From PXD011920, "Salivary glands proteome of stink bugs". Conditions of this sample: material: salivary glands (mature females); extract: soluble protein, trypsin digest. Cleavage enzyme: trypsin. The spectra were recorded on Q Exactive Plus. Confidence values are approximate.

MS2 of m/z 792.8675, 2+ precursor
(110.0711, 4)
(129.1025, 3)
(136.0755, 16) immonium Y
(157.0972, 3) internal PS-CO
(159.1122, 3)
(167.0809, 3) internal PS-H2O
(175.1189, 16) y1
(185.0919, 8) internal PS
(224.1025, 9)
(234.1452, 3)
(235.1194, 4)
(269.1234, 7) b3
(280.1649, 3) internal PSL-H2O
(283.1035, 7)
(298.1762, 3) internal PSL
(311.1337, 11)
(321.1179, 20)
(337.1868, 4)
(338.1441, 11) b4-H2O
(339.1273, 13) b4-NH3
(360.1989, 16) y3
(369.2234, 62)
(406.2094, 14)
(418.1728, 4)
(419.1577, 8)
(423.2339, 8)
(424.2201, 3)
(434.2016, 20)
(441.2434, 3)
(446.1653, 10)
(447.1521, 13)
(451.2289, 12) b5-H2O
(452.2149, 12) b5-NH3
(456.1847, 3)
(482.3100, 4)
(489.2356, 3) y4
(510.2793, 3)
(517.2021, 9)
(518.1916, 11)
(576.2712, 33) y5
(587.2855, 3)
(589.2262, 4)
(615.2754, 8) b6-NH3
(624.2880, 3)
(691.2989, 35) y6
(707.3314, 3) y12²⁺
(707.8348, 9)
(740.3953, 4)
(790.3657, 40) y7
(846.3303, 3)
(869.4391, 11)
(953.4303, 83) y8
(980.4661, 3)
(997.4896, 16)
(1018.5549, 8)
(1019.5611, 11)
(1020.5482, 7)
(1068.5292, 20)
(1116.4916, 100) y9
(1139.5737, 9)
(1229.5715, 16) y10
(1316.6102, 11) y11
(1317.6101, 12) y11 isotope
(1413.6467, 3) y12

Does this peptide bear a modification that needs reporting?
No modification to report.

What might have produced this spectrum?
NGPSLYYVDSEGQR (confident)

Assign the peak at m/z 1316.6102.
The peak at m/z 1316.6102 is assigned to y11, which represents the last 11 residues (SLYYVDSEGQR), charge 1+.